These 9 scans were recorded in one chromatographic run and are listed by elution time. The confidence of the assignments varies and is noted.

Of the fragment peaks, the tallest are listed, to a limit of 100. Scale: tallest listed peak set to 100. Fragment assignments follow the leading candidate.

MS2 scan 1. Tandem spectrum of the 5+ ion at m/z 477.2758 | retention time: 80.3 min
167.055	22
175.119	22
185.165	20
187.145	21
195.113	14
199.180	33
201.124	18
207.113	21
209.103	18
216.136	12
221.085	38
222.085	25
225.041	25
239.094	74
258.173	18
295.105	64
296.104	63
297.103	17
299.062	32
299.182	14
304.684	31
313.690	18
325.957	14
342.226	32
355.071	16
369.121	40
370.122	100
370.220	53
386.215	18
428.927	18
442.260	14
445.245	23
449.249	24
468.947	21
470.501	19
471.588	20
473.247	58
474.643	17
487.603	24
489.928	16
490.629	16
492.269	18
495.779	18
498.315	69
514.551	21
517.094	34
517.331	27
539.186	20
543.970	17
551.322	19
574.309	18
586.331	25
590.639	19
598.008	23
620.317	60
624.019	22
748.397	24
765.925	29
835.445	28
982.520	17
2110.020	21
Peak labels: y1 175.119 | y3 386.215 | y4 473.247 | y5 620.317 | y7 835.445 | y8 982.520 | y13²⁺ 765.925 | y15³⁺ 586.331 | b3 299.182 | b4 370.220 | b5 498.315 | b6²⁺ 313.690 | b6-H2O²⁺ 304.684 | a4 342.226
Candidates:
  RAAAKQLIAHLQVFSKFSNPR (very high)

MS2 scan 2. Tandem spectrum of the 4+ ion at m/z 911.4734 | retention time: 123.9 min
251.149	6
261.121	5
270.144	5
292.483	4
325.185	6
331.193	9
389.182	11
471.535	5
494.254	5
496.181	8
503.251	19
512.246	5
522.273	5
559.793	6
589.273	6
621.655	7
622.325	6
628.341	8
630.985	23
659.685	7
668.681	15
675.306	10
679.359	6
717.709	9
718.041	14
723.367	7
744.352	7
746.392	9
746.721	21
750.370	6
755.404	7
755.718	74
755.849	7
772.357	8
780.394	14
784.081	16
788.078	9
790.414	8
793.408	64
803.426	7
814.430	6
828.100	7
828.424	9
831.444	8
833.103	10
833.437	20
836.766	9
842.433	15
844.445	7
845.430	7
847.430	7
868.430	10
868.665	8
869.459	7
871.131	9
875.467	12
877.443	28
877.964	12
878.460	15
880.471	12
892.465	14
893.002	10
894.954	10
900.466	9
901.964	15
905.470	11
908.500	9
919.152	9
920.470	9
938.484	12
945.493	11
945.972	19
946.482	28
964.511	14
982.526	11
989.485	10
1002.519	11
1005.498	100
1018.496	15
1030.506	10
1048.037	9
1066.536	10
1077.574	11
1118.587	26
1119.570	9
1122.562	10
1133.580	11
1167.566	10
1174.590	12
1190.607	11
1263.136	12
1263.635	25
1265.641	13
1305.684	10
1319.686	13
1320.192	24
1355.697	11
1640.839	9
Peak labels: y3 331.193 | y4 494.254 | y5 622.325 | y7 780.394 | y9 1005.498 | y9²⁺ 503.251 | y10 1118.587 | y10²⁺ 559.793 | y11 1265.641 | y16²⁺ 945.493 | y24³⁺ 938.484 | b15²⁺ 877.443 | b16²⁺ 945.972 | b16³⁺ 630.985 | b17²⁺ 1002.519 | b17³⁺ 668.681 | b18³⁺ 717.709 | b19³⁺ 755.718 | b20³⁺ 793.408 | b21²⁺ 1263.136 | b21³⁺ 842.433 | b22²⁺ 1319.686 | y19-NH3²⁺ 1119.570 | y23-H2O²⁺ 1320.192 | b15-H2O²⁺ 868.430 | internal HI 251.149 | internal YP 261.121 | internal QYP 389.182 | internal PQSAQ 512.246 | internal PQSAQY 675.306 | b18³⁺+i 718.041 | b16²⁺+i 946.482 | b21²⁺+i 1263.635
Candidates:
  DLVSVC(+57.02)RRTTSLYTTHIFNLFIPQSAQYPSK (high)

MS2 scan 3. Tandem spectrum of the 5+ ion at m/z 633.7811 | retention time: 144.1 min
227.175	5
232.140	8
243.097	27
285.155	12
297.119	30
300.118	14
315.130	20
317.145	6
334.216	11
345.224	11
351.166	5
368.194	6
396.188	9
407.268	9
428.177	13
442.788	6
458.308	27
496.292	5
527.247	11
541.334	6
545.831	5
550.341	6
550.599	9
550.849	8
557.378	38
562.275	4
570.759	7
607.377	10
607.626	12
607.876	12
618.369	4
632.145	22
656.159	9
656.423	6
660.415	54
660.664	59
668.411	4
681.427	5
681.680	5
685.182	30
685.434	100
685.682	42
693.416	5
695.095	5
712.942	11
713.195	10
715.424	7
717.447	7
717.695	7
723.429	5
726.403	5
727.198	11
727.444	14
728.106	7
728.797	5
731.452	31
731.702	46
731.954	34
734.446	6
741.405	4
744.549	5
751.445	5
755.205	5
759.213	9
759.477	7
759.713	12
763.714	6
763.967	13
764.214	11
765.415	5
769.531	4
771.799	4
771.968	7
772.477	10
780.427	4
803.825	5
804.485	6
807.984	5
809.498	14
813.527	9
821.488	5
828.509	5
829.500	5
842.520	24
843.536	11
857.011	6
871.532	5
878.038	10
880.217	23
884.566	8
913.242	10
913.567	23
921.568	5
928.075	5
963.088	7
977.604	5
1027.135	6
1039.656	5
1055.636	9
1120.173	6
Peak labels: y2 232.140 | y3 345.224 | y4 458.308 | y5 557.378 | y6 685.434 | y7 813.527 | y7²⁺ 407.268 | y8 884.566 | y8²⁺ 442.788 | y22³⁺ 771.799 | y23³⁺ 809.498 | y24³⁺ 842.520 | y25³⁺ 880.217 | y26³⁺ 913.242 | b2 243.097 | b3 300.118 | b4 428.177 | b5 527.247 | y6-NH3 668.411 | internal GQV 285.155 | internal EGQ-H2O 297.119 | internal EGQ 315.130
Candidates:
  (+42.01)-AEGQVLVLDGRGHLLGRLAAIVAKQVLLGR (high)

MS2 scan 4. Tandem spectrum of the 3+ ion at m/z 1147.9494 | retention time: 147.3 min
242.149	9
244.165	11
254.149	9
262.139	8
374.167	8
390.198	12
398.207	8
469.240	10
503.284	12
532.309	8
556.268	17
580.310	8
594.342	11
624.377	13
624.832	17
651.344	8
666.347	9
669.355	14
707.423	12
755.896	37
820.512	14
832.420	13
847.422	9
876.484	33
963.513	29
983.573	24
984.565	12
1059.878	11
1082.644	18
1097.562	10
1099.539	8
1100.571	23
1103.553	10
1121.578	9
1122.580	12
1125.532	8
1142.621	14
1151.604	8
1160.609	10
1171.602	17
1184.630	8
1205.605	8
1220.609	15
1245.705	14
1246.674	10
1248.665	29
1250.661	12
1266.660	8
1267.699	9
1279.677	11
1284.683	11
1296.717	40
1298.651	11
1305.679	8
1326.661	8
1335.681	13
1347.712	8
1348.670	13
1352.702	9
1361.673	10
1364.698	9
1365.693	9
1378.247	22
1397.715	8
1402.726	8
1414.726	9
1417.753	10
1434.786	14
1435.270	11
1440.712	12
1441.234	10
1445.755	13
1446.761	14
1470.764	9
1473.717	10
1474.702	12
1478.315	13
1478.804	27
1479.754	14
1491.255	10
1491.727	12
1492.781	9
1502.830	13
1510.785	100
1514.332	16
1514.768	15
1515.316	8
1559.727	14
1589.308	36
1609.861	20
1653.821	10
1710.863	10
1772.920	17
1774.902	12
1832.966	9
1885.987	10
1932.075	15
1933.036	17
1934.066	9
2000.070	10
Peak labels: y2 262.139 | y3 390.198 | y4 503.284 | y5 666.347 | y7 876.484 | y8 963.513 | y9 1100.571 | y10 1171.602 | y11 1284.683 | y13 1510.785 | y13²⁺ 755.896 | y14 1609.861 | y15 1772.920 | y16 1885.987 | y23²⁺ 1378.247 | y24²⁺ 1434.786 | y25²⁺ 1478.315 | b13 1296.717 | b17 1832.966 | b18 1932.075 | y11-H2O 1266.660 | y13-H2O 1492.781 | b5-H2O 398.207 | b6-H2O 469.240 | b7-H2O 556.268 | b8-H2O 669.355 | b9-H2O 832.420 | internal PVLHF 594.342 | internal PVLHFL 707.423 | y25²⁺+i 1478.804
Candidates:
  LGSSAASLYPVLHFLLYVPELAHSPLYIQDK (very high)

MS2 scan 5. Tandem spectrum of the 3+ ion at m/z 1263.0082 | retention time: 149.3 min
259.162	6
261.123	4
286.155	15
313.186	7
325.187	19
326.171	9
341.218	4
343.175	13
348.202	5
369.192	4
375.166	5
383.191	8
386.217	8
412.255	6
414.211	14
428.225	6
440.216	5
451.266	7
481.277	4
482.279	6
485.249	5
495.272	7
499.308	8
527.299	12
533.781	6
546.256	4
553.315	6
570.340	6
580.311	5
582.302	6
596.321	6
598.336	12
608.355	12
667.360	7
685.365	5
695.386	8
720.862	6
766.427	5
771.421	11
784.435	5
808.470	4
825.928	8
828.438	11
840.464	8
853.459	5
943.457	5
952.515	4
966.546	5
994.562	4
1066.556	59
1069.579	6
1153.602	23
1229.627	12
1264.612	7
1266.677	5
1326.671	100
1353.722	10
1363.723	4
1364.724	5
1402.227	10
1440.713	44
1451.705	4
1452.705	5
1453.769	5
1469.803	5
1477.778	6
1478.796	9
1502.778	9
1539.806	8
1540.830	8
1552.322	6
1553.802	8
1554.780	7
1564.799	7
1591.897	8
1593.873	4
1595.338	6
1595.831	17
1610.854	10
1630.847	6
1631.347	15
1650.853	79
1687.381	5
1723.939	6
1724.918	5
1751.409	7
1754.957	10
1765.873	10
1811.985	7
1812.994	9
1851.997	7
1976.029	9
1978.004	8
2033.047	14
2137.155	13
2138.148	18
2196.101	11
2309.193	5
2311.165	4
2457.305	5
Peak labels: y3 451.266 | y4 580.311 | y6 840.464 | y7²⁺ 485.249 | y8 1066.556 | y8²⁺ 533.781 | y9 1229.627 | y10 1326.671 | y11 1440.713 | y11²⁺ 720.862 | y12 1553.802 | y13 1650.853 | y13²⁺ 825.928 | y14 1765.873 | y16 1976.029 | y17 2033.047 | y18 2196.101 | y19 2309.193 | y22²⁺ 1353.722 | y23²⁺ 1402.227 | y27²⁺ 1595.338 | y28²⁺ 1630.847 | y29²⁺ 1687.381 | y31²⁺ 1751.409 | b2 286.155 | b3 343.175 | b4 414.211 | b5 527.299 | b6 598.336 | b7 685.365 | b8 784.435 | b14 1478.796 | b15 1591.897 | b16 1754.957 | b17 1811.985 | b20 2137.155 | b7-H2O 667.360 | b8-H2O 766.427 | b9-H2O 853.459 | b10-H2O 966.546 | b29-NH3²⁺ 1595.831 | a4 386.217 | a6 570.340 | internal PY 261.123 | internal GALA 313.186 | internal PIN 325.187 | internal PLD 326.171 | internal VGAL 341.218 | internal PIH 348.202 | internal NPY 375.166 | internal GPLD 383.191 | internal DPIN 440.216 | internal PIHF 495.272 | internal PIHFI 608.355 | internal PIHFIY 771.421 | y28²⁺+i 1631.347 | b17+i 1812.994 | b20+i 2138.148
Candidates:
  WVGALASVSIPIHFIYGPLDPINPYPEFLELYR (very high)

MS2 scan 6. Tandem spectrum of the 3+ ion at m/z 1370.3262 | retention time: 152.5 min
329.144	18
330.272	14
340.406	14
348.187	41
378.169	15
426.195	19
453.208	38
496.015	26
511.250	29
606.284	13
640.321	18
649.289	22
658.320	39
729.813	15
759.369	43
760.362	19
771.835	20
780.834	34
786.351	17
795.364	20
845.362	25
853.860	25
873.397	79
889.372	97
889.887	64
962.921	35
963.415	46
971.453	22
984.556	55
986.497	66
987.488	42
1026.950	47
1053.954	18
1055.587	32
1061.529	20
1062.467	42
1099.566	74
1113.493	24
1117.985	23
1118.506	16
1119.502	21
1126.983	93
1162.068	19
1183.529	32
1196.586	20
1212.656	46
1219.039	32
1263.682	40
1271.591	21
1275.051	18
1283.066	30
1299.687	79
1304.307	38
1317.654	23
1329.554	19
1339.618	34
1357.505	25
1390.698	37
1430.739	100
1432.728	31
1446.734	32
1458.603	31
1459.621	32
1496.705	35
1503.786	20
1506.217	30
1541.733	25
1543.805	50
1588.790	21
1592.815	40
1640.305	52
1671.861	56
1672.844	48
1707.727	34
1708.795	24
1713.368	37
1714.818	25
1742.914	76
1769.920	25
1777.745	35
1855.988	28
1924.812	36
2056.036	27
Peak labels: y3 348.187 | y4 511.250 | y5 658.320 | y6 759.369 | y7 873.397 | y8 986.497 | y9 1099.566 | y10 1212.656 | y11 1299.687 | y12 1430.739 | y13 1543.805 | y14 1671.861 | y15 1742.914 | y16 1855.988 | b12 1459.621 | b13²⁺ 780.834 | b14 1707.727 | b15²⁺ 889.887 | b16²⁺ 963.415 | y5-H2O 640.321 | b13-H2O²⁺ 771.835 | b14-H2O²⁺ 845.362 | b18-H2O²⁺ 1053.954 | b22-NH3²⁺ 1275.051 | b26-H2O²⁺ 1496.705 | internal QAE 329.144 | internal ETF 378.169
Candidates:
  (+42.01)-PEEVH(+15.99)HGEEEVETFAFQAEIAQLMSLIINTFYSNK (very low)
  (+42.01)-PEEVHH(+15.99)GEEEVETFAFQAEIAQLMSLIINTFYSNK (very low)
  (+42.01)-P(+15.99)EEVHHGEEEVETFAFQAEIAQLMSLIINTFYSNK (very low)
The doubt is over which residue is modified.

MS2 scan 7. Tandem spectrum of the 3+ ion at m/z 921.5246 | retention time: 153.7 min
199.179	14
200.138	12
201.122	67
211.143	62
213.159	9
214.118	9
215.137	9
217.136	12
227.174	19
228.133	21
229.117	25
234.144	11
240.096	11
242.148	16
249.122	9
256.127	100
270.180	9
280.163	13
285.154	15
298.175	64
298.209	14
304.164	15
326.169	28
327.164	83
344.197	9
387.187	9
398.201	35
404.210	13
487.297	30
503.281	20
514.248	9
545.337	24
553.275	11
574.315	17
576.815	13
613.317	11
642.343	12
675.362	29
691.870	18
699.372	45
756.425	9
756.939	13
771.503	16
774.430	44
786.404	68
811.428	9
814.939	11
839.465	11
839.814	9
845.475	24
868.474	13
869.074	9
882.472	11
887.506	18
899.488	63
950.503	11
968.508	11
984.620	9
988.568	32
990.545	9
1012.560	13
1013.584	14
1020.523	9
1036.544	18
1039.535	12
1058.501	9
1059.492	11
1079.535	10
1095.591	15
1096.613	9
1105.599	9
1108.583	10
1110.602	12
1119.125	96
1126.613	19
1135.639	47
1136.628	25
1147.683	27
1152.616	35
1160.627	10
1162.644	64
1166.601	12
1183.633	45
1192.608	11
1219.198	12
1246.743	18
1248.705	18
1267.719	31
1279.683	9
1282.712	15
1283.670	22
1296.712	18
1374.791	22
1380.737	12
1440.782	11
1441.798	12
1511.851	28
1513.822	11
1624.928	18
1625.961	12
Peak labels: y5 545.337 | y7 771.503 | y9 984.620 | y10 1147.683 | y11 1246.743 | y12 1374.791 | y13 1511.851 | y13²⁺ 756.425 | y14 1624.928 | y20²⁺ 1119.125 | y21²⁺ 1162.644 | y22²⁺ 1219.198 | y23²⁺ 1267.719 | y23³⁺ 845.475 | b2 229.117 | b3 326.169 | b10 1039.535 | y20-NH3²⁺ 1110.602 | a2 201.122 | a3 298.175 | internal PDTTV 514.248 | internal PDTTVV 613.317
Candidates:
  DLPLSPDTTVVLHQVYNVLLGLLSR (very high)

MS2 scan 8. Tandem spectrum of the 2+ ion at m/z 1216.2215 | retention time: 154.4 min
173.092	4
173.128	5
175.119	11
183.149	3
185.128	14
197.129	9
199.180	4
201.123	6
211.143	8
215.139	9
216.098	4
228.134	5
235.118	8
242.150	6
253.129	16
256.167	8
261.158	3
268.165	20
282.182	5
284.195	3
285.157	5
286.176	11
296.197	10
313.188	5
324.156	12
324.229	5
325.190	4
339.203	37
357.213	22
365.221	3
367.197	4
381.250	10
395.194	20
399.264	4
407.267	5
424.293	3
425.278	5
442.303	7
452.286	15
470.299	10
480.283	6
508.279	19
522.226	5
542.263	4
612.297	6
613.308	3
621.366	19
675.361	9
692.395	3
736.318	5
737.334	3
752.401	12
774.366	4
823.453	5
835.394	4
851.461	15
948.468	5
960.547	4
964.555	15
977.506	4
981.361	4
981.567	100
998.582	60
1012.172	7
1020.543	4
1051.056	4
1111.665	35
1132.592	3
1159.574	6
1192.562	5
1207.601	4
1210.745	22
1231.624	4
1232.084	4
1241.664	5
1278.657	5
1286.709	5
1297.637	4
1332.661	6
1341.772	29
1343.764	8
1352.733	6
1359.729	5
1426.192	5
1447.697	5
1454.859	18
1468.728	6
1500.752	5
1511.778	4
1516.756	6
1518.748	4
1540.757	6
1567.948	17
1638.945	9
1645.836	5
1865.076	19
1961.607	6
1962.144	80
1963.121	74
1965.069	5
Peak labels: y1 175.119 | y5 675.361 | y8 998.582 | y9 1111.665 | y10 1210.745 | y11 1341.772 | y12 1454.859 | y13 1567.948 | y16 1865.076 | y17 1962.144 | y17²⁺ 981.567 | b2 185.128 | b4 399.264 | b5 470.299 | b4-H2O 381.250 | b5-H2O 452.286 | a5 442.303 | internal TA 173.092 | internal LP-CO 183.149 | internal LT-H2O 197.129 | internal LP 211.143 | internal LT 215.139 | internal NL 228.134 | internal ALT-H2O 268.165 | internal ALT 286.176 | internal PPE 324.156 | internal LPL 324.229 | internal ALTA 357.213 | internal TAPP 367.197 | internal APPE 395.194 | internal PPEAL 508.279
Candidates:
  LALTAPPEALLMVLPLIC(+57.02)NLLR (high)

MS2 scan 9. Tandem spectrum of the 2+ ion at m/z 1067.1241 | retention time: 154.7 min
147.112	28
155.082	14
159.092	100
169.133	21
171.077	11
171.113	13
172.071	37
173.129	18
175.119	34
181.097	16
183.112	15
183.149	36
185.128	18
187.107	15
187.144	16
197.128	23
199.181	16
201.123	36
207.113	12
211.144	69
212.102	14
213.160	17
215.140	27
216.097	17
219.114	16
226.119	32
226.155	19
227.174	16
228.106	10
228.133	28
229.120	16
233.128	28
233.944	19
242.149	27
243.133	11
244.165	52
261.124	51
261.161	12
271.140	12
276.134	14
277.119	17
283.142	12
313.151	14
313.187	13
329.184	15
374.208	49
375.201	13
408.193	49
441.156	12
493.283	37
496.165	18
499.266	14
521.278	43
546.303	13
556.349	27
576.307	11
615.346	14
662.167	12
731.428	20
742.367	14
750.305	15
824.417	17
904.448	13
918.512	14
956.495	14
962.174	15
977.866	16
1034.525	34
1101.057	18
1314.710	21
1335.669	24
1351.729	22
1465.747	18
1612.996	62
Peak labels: y1 147.112 | y2 244.165 | y5 556.349 | y14 1612.996 | b2 211.144 | b3 374.208 | b4 521.278 | b11 1351.729 | y2-H2O 226.155 | a2 183.149 | a4 493.283 | internal IAQ 313.187 | internal NFL 375.201 | internal PYF 408.193
Candidates:
  LPYFPIVNFLFLIAQLPK (high)

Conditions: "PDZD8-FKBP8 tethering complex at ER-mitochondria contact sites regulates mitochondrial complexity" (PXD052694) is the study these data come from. The sample was sourced from Mus musculus. Recorded for this sample: strain: Neuro2a; material: cells; genotype: Pdzd8-V5-TurboID knock-in; treatment: biotin; dose: 50 µM; time: 30 min; medium: DMEM complete; extract: streptavidin-enriched biotinylated peptides. Digested with trypsin. Data were collected on Q Exactive.